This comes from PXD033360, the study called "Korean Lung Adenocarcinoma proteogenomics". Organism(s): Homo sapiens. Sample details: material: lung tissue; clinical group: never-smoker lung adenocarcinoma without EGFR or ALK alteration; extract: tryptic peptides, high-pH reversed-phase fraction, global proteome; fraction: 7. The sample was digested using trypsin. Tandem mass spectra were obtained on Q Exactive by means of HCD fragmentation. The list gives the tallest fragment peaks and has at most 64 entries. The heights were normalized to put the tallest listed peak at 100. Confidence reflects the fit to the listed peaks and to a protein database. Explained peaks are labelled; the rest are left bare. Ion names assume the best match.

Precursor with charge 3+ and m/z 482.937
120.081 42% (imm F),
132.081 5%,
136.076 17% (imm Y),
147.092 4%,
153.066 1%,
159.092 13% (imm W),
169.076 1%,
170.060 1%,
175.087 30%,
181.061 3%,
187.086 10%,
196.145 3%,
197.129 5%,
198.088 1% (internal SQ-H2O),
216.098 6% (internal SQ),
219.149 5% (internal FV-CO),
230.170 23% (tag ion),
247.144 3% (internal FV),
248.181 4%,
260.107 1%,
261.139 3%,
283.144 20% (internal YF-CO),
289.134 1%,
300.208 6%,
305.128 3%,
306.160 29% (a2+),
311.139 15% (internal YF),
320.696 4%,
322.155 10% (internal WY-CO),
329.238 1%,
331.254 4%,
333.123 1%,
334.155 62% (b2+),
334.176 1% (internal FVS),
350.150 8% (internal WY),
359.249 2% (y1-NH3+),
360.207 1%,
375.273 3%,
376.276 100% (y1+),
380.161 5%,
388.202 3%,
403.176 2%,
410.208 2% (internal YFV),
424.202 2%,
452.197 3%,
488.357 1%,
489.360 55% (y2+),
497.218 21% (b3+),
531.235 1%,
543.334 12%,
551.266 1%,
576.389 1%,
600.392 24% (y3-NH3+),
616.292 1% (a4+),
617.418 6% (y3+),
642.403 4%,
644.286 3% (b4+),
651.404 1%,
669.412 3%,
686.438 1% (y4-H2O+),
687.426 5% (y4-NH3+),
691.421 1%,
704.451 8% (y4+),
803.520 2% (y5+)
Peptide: FWYFVSQLK(tmt) (0.99)
Elemental formula: C71[13C]4H104N13[15N]O15; Calculated mass: 1445.7910 Da; Source protein: Large ribosomal subunit protein eL20 (RPL18A, Q02543); Location: 44-52; Species: Homo sapiens; Measured neutral mass: 1445.789 Da